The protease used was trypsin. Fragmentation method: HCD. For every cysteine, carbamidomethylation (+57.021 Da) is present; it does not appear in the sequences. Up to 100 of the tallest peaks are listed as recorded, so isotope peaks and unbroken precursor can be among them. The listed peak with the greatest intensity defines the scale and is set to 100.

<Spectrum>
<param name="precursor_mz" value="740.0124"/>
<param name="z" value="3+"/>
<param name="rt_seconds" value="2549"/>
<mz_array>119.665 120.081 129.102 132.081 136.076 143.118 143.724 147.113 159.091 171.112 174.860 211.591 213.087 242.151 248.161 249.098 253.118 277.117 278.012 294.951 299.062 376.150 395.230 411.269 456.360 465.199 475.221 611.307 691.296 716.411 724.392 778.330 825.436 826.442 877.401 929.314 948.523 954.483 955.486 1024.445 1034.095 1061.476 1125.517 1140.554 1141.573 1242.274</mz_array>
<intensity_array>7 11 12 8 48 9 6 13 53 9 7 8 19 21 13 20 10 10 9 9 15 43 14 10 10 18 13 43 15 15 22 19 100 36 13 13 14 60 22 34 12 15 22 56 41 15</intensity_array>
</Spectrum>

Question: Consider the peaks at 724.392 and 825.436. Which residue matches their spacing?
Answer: Subtraction gives 101.044, which matches the residue mass of threonine (T) (101.048).

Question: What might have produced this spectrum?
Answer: EHIHM(+15.99)NATQWETLTDFTK
Confidence: almost certain, 99%

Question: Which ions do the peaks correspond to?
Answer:
825.436 → y(7)
954.483 → y(8)
1140.554 → y(9)
159.091 → Imm-W
611.307 → y(5)
826.442 → y(7) 13C
724.392 → y(6)
955.486 → y(8) 13C
249.098 → b(2)-H2O
778.330 → b(6)
465.199 → internal TDFT
395.230 → y(3)
248.161 → y(2)
147.113 → y(1)
129.102 → y(1)-H2O
120.081 → Imm-F